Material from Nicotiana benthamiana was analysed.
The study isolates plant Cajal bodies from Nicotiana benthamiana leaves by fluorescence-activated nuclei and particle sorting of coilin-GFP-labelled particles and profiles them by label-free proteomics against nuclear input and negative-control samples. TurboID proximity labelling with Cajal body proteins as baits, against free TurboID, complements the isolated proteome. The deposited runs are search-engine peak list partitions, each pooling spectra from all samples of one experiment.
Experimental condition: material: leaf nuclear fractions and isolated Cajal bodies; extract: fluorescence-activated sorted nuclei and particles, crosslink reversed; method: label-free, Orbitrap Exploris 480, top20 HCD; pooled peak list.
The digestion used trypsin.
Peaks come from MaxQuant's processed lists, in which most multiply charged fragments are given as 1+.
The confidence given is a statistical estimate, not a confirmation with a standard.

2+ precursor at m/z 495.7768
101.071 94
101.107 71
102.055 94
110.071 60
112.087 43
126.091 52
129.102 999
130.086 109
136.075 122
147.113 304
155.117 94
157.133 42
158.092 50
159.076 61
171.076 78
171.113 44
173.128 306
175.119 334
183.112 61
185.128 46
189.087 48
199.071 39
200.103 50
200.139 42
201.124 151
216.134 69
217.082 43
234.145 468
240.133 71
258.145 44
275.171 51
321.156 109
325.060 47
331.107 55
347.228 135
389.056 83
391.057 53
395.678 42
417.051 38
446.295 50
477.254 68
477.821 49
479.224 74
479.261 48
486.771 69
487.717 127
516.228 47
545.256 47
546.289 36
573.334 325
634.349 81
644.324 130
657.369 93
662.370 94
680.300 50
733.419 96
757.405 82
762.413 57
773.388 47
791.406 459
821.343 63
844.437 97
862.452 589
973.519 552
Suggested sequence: KAESEVLSK (confidence 99%)
Modified residues: none
Calculated mass: 989.5393 Da
Error: -0.3 ppm
Matched intensity: 49%
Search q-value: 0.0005
Precursor neutral mass: 989.539 Da
Peaks accounted for: a1 101.107 | E immonium 102.055 | y1-H2O 129.102 | y1-NH3 130.086 | y1 147.113 | b2-NH3 183.112 | b2 200.139 | y2-H2O 216.134 | y2 234.145 | y3 347.228 | y4 446.295 | precursor-H2O 2+ 486.771 | b5 545.256 | b6 644.324 | y6 662.370 | b7 757.405 | y7 791.406 | b8 844.437 | y8 862.452